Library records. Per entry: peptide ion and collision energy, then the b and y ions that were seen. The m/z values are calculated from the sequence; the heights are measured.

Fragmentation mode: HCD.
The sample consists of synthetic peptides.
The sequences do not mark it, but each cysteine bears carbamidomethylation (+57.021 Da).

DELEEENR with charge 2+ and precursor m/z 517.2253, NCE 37
(175.119; 170) "y_1"
(245.077; 929) "b_2"
(289.162; 330) "y_2"
(358.161; 40) "b_3"
(418.204; 280) "y_3"
(547.247; 739) "y_4"
(676.290; 999) "y_5"
(789.374; 759) "y_6"

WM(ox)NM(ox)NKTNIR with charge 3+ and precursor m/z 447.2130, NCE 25
(175.119; 57) "y_1"
(252.150; 11) "y_4++"
(288.203; 34) "y_2"
(316.198; 23) "y_5++"
(334.122; 45) "b_2"
(373.219; 23) "y_6++"
(402.246; 102) "y_3"
(446.737; 68) "y_7++"
(503.294; 307) "y_4"
(503.759; 465) "y_8++"
(577.276; 999) "y_9++"
(631.389; 23) "y_5"
(745.432; 34) "y_6"

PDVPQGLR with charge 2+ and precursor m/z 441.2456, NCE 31
(175.119; 70) "y_1"
(213.087; 859) "b_2"
(285.672; 90) "y_5++"
(312.155; 150) "b_3"
(335.206; 20) "y_6++"
(345.224; 40) "y_3"
(473.283; 60) "y_4"
(570.336; 999) "y_5"
(669.404; 220) "y_6"
(784.431; 250) "y_7"

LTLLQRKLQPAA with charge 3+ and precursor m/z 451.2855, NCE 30
(161.092; 90) "y_2"
(215.139; 410) "b_2"
(258.145; 719) "y_3"
(328.223; 20) "b_3"
(386.203; 40) "y_4"
(392.245; 20) "y_7++"
(456.275; 50) "y_8++"
(483.827; 20) "b_8++"
(512.817; 200) "y_9++"
(547.856; 100) "b_9++"
(569.366; 729) "b_5"
(596.382; 40) "b_10++"
(619.883; 999) "y_11++"
(631.901; 20) "b_11++"
(783.484; 20) "y_7"
(853.562; 60) "b_7"
(911.542; 50) "y_8"
(1024.626; 40) "y_9"

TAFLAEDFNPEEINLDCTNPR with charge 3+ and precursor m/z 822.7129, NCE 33
(173.092; 308) "b_2"
(175.119; 412) "y_1"
(272.172; 397) "y_2"
(320.160; 454) "b_3"
(386.215; 141) "y_3"
(433.245; 147) "b_4"
(487.262; 161) "y_4"
(504.282; 81) "b_5"
(633.324; 175) "b_6"
(647.293; 580) "y_5"
(729.338; 78) "y_12++"
(748.351; 151) "b_7"
(762.320; 814) "y_6"
(875.404; 385) "y_7"
(917.407; 45) "y_15++"
(989.447; 999) "y_8"
(1009.463; 126) "b_9"
(1017.447; 66) "y_17++"
(1102.531; 380) "y_9"
(1231.574; 276) "y_10"
(1360.616; 86) "y_11"
(1364.600; 70) "b_12"
(1457.669; 282) "y_12"

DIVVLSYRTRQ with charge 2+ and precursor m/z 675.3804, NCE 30
(147.076; 999) "y_1"
(229.118; 140) "b_2"
(328.187; 160) "b_3"
(404.225; 30) "y_3"
(427.255; 100) "b_4"
(462.257; 30) "y_7++"
(511.791; 20) "y_8++"
(540.339; 20) "b_5"
(561.325; 60) "y_9++"
(602.346; 150) "b_10++"
(617.867; 320) "y_10++"
(723.390; 20) "y_5"
(810.422; 20) "y_6"
(923.506; 30) "y_7"

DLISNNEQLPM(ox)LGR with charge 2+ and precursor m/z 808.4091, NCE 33
(175.119; 75) "y_1"
(229.118; 572) "b_2"
(232.140; 219) "y_2"
(342.202; 136) "b_3"
(345.224; 104) "y_3"
(429.234; 41) "b_4"
(480.253; 8) "y_8++"
(492.260; 34) "y_4"
(537.274; 8) "y_9++"
(543.277; 8) "b_5"
(589.313; 999) "y_5"
(657.320; 17) "b_6"
(702.397; 235) "y_6"
(786.363; 37) "b_7"
(830.455; 190) "y_7"
(914.421; 20) "b_8"
(959.498; 128) "y_8"
(1027.505; 17) "b_9"
(1073.541; 129) "y_9"
(1187.584; 106) "y_10"
(1274.616; 317) "y_11"
(1387.700; 23) "y_12"